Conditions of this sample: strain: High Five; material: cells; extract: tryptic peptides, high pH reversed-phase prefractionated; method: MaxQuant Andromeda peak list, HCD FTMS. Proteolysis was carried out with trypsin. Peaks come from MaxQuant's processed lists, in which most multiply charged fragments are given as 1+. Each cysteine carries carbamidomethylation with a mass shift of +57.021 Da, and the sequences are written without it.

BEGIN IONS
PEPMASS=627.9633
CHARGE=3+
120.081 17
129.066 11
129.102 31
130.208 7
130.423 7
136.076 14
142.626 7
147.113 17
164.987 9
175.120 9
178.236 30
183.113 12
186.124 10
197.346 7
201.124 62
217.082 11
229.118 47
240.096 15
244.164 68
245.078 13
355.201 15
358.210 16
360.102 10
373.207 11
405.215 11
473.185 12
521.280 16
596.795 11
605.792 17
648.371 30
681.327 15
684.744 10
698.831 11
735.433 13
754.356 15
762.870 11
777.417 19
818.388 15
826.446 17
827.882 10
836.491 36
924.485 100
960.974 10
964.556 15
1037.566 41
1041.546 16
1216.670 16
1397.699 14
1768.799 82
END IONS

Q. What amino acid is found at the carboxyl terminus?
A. Lysine, i.e. K.

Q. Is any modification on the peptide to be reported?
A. No reportable modification.

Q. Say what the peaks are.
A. 120.081 imm F; 129.102 y1-18; 147.113 y1; 201.124 a2; 217.082 int(DE-28); 229.118 b2; 244.164 y2; 245.078 int(DE); 355.201 y3-18; 360.102 int(DDE); 373.207 y3; 405.215 int(EFK); 473.185 int(DDEI); 648.371 y5; 698.831 y11(2+); 754.356 y12-17(2+); 762.870 y12(2+); 777.417 y6; 818.388 y13-18(2+); 924.485 y7; 1037.566 y8; 1768.799 y14

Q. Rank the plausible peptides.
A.
* IDEQDDEIFEFKEPK, probability 99%